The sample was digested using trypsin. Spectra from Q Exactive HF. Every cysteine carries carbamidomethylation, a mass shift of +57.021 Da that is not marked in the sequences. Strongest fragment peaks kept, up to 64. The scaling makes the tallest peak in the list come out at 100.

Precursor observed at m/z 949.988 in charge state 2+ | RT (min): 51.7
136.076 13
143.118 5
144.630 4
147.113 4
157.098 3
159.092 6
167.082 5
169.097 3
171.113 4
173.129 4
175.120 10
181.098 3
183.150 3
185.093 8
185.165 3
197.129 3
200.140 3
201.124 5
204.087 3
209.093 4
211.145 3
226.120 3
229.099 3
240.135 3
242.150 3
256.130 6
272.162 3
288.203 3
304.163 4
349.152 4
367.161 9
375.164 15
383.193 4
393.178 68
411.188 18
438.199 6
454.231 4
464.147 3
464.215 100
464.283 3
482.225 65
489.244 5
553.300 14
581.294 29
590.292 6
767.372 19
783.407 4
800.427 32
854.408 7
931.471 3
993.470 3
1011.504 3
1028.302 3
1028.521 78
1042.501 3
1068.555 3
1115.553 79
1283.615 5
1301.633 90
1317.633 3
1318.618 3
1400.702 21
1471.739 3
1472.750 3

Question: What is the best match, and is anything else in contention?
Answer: QPTTAVWSPMPLTNAER (very strong)

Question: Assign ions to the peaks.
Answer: 1301.633 [y(11)]; 1115.553 [y(10)]; 1028.521 [y(9)]; 482.225 [b(5)-NH3]; 800.427 [y(7)]; 581.294 [b(6)-NH3]; 1400.702 [y(12)]; 767.372 [b(7)-NH3]; 411.188 [b(4)-NH3]; 175.120 [y(1)]; 185.093 [int SP]; 854.408 [b(8)-NH3]; 590.292 [y(5)]; 159.092 [imm(W)]; 143.118 [int AV-CO]; 167.082 [int SP-H2O]; 489.244 [y(4)]; 1283.615 [y(11)-H2O]; 171.113 [int AV]; 304.163 [y(2)]; 209.093 [b(2)-NH3]; 783.407 [y(7)-NH3]; 211.145 [int PL]; 183.150 [int PL-CO]; 229.099 [int PM]; 1011.504 [y(9)-NH3]; 272.162 [int TAV]; 931.471 [y(8)]; 226.120 [b(2)]; 1472.750 [y(13) isotope]; 157.098 [int SP-CO]; 1471.739 [y(13)]

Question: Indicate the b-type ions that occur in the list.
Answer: b2.

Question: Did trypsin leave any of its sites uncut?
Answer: None were missed.

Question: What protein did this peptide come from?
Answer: Vitellogenin A (VgA, A0A1L5LBJ0, Locusta migratoria), residues 546 to 562.